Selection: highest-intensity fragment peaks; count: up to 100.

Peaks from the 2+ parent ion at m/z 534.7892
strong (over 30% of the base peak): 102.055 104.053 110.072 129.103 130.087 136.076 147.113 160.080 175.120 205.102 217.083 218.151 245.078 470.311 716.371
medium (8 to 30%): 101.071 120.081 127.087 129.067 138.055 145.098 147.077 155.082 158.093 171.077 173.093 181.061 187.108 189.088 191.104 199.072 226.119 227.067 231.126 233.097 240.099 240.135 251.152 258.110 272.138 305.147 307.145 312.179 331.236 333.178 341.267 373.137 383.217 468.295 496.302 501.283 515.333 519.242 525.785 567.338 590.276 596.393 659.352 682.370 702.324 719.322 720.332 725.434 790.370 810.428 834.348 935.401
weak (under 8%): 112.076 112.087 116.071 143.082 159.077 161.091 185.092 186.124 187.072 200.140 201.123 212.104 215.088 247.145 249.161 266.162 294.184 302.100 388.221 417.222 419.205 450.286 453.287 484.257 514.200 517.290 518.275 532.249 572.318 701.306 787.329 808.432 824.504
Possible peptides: {"EDVEKHLAK": "99%"}
Mods: none
Molecular formula: C46H77N13O16
Mass error: +2.5 ppm
Explained intensity: 33%
Bond coverage: 7 of 8
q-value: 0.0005
Stretches of unproven order: E1-D2
Assigned peaks: 102.06 (a1), 110.07 (H immonium), 129.10 (y1-H2O), 130.09 (y1-NH3), 147.11 (y1), 200.14 (y2-H2O), 201.12 (y2-NH3), 217.08 (a2), 218.15 (y2), 227.07 (b2-H2O), 245.08 (b2), 331.24 (y3), 450.29 (y4-H2O), 468.30 (y4), 525.79 (precursor-H2O++), 596.39 (y5), 720.33 (b6-H2O), 725.43 (y6), 824.50 (y7)
Apparently also in the isolation window: MTDEAGEDAK [z=2] - 233.10 (b2), 333.18 (y3), 519.24 (y5), 719.32 (y7), 834.35 (y8), 935.40 (y9)

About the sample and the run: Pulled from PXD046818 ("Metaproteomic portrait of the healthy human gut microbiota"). The sample: organism: human gut metagenome; material: feces; clinical group: healthy. The proteins were cleaved with trypsin. The measurements used orbitrap as the mass spectrometer and HCD for fragmentation.